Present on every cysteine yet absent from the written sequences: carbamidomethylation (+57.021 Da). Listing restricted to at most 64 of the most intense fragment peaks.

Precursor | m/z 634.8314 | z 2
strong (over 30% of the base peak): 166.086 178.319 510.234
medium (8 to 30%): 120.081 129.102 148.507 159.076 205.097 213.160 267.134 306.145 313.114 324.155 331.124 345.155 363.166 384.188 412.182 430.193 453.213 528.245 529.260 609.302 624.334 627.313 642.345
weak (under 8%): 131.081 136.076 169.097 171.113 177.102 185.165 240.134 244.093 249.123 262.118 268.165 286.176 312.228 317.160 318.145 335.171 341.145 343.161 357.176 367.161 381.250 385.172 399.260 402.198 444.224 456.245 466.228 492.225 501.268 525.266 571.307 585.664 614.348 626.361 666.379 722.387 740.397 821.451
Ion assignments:
immonium F 120.081
internal GT-CO 131.081
internal GT 159.076
y(1) 166.086
internal GF-CO 177.102
internal VL-CO 185.165
internal GF 205.097
internal VL 213.160
b(3) 244.093
y(2)-H2O 249.123
internal GFG 262.118
y(2) 267.134
internal SVV-H2O 268.165
internal SVV 286.176
y(3)-H2O 306.145
internal VVL 312.228
b(4)-H2O 313.114
y(3) 324.155
b(4) 331.124
internal GFGT 363.166
internal SVVL 399.260
a(5) 402.198
b(5)-H2O 412.182
b(5) 430.193
y(4)-H2O 453.213
a(6) 501.268
y(5)-H2O 510.234
y(5) 528.245
b(6) 529.260
y(6)-H2O 609.302
a(7) 614.348
b(7)-H2O 624.334
y(6) 627.313
b(7) 642.345
y(7)-H2O 722.387
y(7) 740.397
y(8)-H2O 821.451
Candidate peptides:
#1 AGDSVVLVGFGTF (0.99)
Elemental formula: C59H89N13O18 | Monoisotopic mass: 1267.6449 Da | Backbone bonds with an ion: 9 of 12 | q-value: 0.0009 | Specificity: one end was not made by the enzyme

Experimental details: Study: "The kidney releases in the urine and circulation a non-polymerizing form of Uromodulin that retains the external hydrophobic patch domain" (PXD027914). Sample conditions: organism: Homo sapiens; method: Orbitrap Fusion Lumos, trypsin digest, EThcD. For digestion, trypsin was used. Fragmentation | HCD.